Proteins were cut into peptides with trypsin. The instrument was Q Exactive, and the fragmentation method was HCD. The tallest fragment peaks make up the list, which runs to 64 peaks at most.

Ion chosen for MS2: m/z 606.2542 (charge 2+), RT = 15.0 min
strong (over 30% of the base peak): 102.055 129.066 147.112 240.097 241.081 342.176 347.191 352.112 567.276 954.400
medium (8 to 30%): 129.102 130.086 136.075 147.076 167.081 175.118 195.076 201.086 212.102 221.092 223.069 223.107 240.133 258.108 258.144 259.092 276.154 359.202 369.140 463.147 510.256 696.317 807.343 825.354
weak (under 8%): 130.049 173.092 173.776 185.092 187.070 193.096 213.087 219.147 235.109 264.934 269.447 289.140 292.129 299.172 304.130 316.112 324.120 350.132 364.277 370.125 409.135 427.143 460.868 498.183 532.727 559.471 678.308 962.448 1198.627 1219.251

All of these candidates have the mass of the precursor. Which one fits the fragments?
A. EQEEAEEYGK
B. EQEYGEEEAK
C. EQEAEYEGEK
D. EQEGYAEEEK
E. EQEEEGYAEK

It is E, EQEEEGYAEK.

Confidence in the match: 0.99
Peak identities: 147.112 [y1 +K], 276.154 [y2 +E], 347.191 [y3 +A], 510.256 [y4 +Y], 567.276 [y5 +G], 696.317 [y6 +E], 825.354 [y7 +E], 954.400 [y8 +E], 258.108 [b2 +EQ], 129.102 [y1-H2O], 130.086 [y1-NH3], 258.144 [y2-H2O], 678.308 [y6-H2O], 807.343 [y7-H2O], 532.727 [y9-H2O^2], 240.097 [b2-H2O], 241.081 [b2-NH3], 369.140 [b3-H2O], 370.125 [b3-NH3], 498.183 [b4-H2O], 102.055 [a1], 173.092 [internal-AE-CO], 187.070 [internal-EG], 193.096 [internal-GY-CO], 201.086 [internal-AE], 221.092 [internal-GY], 235.109 [internal-YA], 259.092 [internal-EE], 292.129 [internal-GYA], 316.112 [internal-EEG], 350.132 [internal-EGY], 136.075 [imm(Y)]